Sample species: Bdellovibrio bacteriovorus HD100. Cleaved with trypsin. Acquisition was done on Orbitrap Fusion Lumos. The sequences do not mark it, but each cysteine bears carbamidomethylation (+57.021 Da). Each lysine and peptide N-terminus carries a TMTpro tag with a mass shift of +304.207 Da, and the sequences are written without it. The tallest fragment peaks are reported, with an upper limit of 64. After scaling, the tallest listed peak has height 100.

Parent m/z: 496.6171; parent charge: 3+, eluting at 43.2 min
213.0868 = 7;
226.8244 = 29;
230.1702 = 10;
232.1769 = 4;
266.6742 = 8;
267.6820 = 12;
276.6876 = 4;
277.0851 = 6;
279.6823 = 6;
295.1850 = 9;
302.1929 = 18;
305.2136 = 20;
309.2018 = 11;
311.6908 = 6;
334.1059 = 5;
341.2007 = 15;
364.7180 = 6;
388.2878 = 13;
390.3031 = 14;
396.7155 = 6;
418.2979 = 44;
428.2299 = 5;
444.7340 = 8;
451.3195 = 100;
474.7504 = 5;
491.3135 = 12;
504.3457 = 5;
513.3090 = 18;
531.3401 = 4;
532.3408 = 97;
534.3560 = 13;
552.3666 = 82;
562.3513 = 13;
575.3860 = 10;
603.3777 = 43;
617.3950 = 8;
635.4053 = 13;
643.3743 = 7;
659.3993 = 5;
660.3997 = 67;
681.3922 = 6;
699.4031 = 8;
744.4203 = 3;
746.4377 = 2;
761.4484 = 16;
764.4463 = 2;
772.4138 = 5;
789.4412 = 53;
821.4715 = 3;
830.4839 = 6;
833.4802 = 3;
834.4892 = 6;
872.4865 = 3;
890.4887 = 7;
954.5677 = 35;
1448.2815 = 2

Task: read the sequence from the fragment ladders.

For the precursor at m/z 496.6171 in charge state 3+, the neutral mass is 1486.829 Da.

y series, read from the C-terminus, starting from water plus a proton (19.018):
y1 451.3195: +432.3017 = K(+304.21)
y2 552.3666: +101.0471 = T
y3 699.4031: +147.0365 = M(+15.99)
Delta mass, final y ion to intact peptide (MH+): 788.43 = an open gap

From a start of one proton (1.007), the b ions read from the N-terminal end:
b1 418.2979: +417.2906 = L/I with the terminal +304.21
b2 532.3408: +114.0429 = N
b3 603.3777: +71.0369 = A
b4 660.3997: +57.0220 = G
b5 789.4412: +129.0415 = E
Last b ion to MH+ minus water: 680.38 = an open gap

The peptide INAGEM[+15.9949]TK is the match, with a theoretical mass of 1486.831 Da. The mass differences alone cannot distinguish L from I.

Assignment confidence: 99%
Annotated peaks: 451.3195 y1, 552.3666 y2, 276.6876 y2^2, 699.4031 y3, 418.2979 b1, 532.3408 b2, 603.3777 b3, 660.3997 b4, 789.4412 b5, 534.3560 y2-H2O, 267.6820 y2-H2O^2, 635.4053 y3-CH4SO, 681.3922 y3-H2O, 341.2007 y3-H2O^2, 764.4463 y4-CH4SO, 821.4715 y5-CH4SO, 643.3743 b4-NH3, 772.4138 b5-NH3, 390.3031 a1, 504.3457 a2, 575.3860 a3, 761.4484 a5, 744.4203 precursor^2, 277.0851 int EM[+15.9949], 334.1059 int GEM[+15.9949], 305.2136 cleaved tag